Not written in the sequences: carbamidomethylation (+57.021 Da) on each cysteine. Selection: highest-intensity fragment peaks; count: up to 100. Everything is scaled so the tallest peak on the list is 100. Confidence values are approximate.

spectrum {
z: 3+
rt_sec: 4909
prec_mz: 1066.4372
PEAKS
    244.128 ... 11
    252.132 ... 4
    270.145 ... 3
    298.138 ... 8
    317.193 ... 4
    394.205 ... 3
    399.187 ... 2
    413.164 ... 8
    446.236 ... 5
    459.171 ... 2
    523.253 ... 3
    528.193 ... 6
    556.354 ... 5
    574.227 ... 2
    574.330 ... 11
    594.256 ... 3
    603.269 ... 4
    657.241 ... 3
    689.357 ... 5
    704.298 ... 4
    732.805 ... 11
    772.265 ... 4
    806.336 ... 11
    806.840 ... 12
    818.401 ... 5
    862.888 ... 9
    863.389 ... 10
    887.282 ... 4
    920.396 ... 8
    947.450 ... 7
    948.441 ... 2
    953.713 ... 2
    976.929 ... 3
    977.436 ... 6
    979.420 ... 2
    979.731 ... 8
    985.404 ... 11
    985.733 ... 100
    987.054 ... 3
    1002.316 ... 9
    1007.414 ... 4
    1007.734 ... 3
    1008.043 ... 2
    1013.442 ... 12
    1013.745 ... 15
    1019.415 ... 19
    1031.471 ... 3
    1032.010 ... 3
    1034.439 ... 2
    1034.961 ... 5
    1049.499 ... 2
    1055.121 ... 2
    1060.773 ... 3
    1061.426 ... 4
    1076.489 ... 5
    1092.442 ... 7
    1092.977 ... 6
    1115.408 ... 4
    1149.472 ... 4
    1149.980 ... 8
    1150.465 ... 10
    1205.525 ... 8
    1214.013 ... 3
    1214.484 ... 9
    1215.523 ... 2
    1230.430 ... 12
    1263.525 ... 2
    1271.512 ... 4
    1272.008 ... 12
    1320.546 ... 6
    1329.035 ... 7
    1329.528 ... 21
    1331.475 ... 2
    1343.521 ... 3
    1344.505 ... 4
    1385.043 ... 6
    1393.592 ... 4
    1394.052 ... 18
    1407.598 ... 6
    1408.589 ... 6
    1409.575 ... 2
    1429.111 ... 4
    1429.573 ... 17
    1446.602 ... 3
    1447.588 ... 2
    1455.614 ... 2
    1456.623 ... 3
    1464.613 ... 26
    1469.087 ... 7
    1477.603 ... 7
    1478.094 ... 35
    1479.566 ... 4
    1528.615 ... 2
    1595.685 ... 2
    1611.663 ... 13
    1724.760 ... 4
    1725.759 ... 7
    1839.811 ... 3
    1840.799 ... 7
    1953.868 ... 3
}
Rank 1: AATPAEDDEDDDIDLFGSDEEEEDKEAAR
Match probability: 0.99
Theoretical neutral mass: 3196.2964 Da
Explained intensity: 45%
Bonds covered: 21 of 28
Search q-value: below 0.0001
Fragment assignments: 244.128 = b3; 252.132 = internal ATP-18; 270.145 = internal ATP; 298.138 = internal PAE; 317.193 = y3; 394.205 = b5-18; 399.187 = internal TPAE; 413.164 = internal PAED; 446.236 = y4; 459.171 = internal DDDI; 523.253 = b6-18; 528.193 = internal PAEDD; 574.330 = y5; 594.256 = y10-18^2; 603.269 = y10^2; 689.357 = y6; 704.298 = y12^2; 732.805 = y13^2; 806.336 = y14^2; 806.840 = y14^2 isotope; 818.401 = y7; 862.888 = y15^2; 863.389 = y15^2 isotope; 920.396 = y16^2; 947.450 = y8; 976.929 = y17^2; 977.436 = y17^2 isotope; 985.404 = y26^3; 1034.439 = y18^2; 1060.773 = prec-17^3; 1076.489 = y9; 1149.472 = y20^2; 1149.980 = y20^2 isotope; 1205.525 = y10; 1214.013 = y21^2; 1271.512 = y22^2; 1272.008 = y22^2 isotope; 1320.546 = y11; 1329.035 = y23^2; 1385.043 = y24-17^2; 1407.598 = y12; 1446.602 = y13-18; 1447.588 = y13-17; 1464.613 = y13; 1469.087 = y26-17^2; 1477.603 = y26^2; 1611.663 = y14; 1724.760 = y15; 1725.759 = y15 isotope; 1839.811 = y16; 1840.799 = y16 isotope

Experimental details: This sample is of Cricetulus griseus origin. Sample details: strain: CHO-K1 (monoclonal antibody producing); material: cells; medium: SFM-II; treatment: 37 °C (no shift). The digestion used trypsin. The spectra come from Orbitrap Eclipse, and fragmentation was by HCD.